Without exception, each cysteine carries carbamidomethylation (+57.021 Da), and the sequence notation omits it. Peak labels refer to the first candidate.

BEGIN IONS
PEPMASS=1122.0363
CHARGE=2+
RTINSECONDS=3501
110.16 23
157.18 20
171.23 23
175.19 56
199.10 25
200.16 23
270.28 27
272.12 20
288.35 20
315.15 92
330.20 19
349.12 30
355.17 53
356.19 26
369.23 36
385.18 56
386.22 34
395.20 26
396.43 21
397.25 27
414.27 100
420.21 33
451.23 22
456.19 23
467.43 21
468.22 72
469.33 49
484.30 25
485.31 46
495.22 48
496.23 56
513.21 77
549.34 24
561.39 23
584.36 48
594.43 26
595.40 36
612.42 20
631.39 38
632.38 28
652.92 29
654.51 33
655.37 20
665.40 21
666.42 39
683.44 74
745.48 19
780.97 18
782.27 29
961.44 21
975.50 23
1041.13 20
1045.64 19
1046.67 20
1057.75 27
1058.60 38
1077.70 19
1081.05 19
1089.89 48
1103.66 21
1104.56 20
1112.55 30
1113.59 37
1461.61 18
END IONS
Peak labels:
* 110.16 = immonium H
* 157.18 = y1-H2O
* 175.19 = y1
* 200.16 = b2
* 315.15 = b3
* 349.12 = y3
* 397.25 = b4-NH3
* 414.27 = b4
* 420.21 = y4
* 485.31 = a5
* 495.22 = b5-H2O
* 496.23 = b5-NH3
* 513.21 = b5
* 549.34 = y5
* 584.36 = a6
* 594.43 = b6-H2O
* 595.40 = b6-NH3
* 612.42 = b6
* 665.40 = b7-H2O
* 666.42 = b7-NH3
* 683.44 = b7
* 780.97 = y15 2+
* 961.44 = y9
* 1112.55 = precursor-H2O 2+
* 1461.61 = y14
Ranking:
1. QADVVVAVVGESQGM(ox)AHEASSR | 99%
Theoretical neutral mass: 2242.0648 Da | Error: -3.0 ppm | Explained intensity: 47% | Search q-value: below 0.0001

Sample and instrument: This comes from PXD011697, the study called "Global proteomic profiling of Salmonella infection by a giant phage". Experimental condition: organism: Salmonella enterica serovar Typhimurium; material: cells; medium: M9CA medium with glucose. Digestion was done with trypsin. What were the spectra measured on? Orbitrap Fusion Lumos. Expect fragment mass errors of up to 0.5 m/z.